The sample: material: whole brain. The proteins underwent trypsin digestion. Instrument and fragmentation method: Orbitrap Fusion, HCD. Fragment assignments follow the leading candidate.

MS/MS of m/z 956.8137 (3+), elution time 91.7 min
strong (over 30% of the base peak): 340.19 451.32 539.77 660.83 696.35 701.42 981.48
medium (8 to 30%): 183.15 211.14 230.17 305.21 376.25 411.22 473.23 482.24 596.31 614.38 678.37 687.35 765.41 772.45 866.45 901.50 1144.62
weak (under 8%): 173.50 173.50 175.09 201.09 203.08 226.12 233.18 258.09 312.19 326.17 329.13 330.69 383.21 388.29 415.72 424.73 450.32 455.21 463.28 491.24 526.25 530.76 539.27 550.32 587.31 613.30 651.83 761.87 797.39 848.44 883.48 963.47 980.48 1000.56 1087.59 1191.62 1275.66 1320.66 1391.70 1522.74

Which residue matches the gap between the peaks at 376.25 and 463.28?
Gap 87.03: serine (S), residue mass 87.03.

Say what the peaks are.
y1 451.32
y2 614.38
y3 701.42
y4 772.45
y5 901.50
y6 1000.56
y7 1087.59
y8 1144.62
y9 1275.66
b1 376.25
b2 463.28
b3 550.32
b4 678.37
b5 765.41
b6 866.45
b7 981.48
b9 1191.62
b10 1320.66
b11 1391.70
b12 1522.74
y5-H2O 883.48
b6-H2O 848.44
b7-H2O 963.47
AM-CO internal 175.09
PL-CO internal 183.15
EA internal 201.09
AM internal 203.08
PL internal 211.14
DPL internal 326.17
PLE internal 340.19
PLEA internal 411.22
DPLE internal 455.21
PLEAMA internal 613.30
cleaved tag 305.21

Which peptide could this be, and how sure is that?
1) [+304.2071]-ASSQSTDPLEAMAMGSVEASYK[+304.2071] - 99%